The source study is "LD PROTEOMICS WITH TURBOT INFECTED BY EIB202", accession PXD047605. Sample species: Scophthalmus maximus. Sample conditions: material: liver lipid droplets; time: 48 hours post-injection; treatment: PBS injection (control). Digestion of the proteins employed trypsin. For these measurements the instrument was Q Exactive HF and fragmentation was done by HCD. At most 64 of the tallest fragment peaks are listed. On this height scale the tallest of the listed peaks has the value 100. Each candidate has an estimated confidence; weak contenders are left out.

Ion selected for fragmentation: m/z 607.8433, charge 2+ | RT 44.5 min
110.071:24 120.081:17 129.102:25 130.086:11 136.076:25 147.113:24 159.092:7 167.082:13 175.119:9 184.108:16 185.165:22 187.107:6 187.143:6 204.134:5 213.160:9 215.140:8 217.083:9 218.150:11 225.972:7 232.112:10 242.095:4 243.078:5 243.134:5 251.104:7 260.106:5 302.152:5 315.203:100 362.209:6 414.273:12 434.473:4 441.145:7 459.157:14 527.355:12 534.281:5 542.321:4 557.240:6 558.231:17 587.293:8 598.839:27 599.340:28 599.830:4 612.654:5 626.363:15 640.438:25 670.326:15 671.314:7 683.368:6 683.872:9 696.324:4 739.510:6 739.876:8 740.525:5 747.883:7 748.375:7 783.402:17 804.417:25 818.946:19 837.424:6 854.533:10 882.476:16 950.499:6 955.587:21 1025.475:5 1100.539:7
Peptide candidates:
1. QMTDVLLVPAK, probability 99%
Formula: C54H95N13O16S | Precursor mass error: -1.6 ppm | Intensity explained: 56% | Backbone bonds with an ion: 9 of 10 | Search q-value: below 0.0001
Fragment annotation:
| m/z | ion |
|---|---|
| 315.203 | y3 |
| 599.340 | precursor-H2O++ isotope |
| 598.839 | precursor-H2O++ |
| 129.102 | y1-H2O |
| 640.438 | y6 |
| 147.113 | y1 |
| 185.165 | int VL-CO |
| 955.587 | y9 |
| 783.402 | b7-H2O |
| 882.476 | b8-H2O |
| 670.326 | b6-H2O |
| 459.157 | b4-NH3 |
| 414.273 | y4 |
| 527.355 | y5 |
| 218.150 | y2 |
| 130.086 | y1-NH3 |
| 854.533 | y8 |
| 232.112 | a2 |
| 217.083 | int TD |
| 213.160 | int VL |
| 671.314 | b6-NH3 |
| 739.510 | y7 |
| 557.240 | b5-H2O |
| 260.106 | b2 |
| 243.078 | b2-NH3 |
| 242.095 | b2-H2O |